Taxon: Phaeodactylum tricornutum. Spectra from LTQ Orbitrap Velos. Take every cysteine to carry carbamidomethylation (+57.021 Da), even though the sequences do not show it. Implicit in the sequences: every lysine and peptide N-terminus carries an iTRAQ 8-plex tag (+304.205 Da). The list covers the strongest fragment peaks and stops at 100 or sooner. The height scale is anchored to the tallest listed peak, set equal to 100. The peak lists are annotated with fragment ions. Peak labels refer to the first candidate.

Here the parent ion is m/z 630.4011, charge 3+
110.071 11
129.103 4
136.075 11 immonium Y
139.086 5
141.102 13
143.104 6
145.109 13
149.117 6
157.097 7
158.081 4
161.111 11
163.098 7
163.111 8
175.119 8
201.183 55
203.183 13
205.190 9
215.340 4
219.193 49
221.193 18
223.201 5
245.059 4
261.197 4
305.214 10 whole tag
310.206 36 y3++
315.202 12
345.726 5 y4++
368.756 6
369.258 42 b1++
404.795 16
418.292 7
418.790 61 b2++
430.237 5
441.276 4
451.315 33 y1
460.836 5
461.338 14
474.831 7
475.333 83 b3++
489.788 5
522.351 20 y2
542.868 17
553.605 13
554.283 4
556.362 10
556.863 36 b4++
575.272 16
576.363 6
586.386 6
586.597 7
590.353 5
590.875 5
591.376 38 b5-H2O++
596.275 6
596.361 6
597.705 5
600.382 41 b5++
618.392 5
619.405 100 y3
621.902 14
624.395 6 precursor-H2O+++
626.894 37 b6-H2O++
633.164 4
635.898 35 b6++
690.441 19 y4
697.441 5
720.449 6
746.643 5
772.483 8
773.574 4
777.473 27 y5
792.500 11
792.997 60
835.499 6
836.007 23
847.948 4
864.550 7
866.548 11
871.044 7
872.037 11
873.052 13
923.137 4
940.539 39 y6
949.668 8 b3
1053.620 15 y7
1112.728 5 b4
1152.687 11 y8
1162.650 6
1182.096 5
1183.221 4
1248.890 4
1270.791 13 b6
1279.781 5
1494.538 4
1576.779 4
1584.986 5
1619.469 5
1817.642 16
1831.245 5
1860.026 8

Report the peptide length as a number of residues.
It contains 9 residues.

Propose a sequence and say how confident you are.
KVIYSAPAK (almost certain, 99%)

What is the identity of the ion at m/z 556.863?
The signal at m/z 556.863 corresponds to b4++, namely the first 4 residues (KVIY), charge 2+.

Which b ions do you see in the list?
b1, b2, b3, b4, b5 and b6.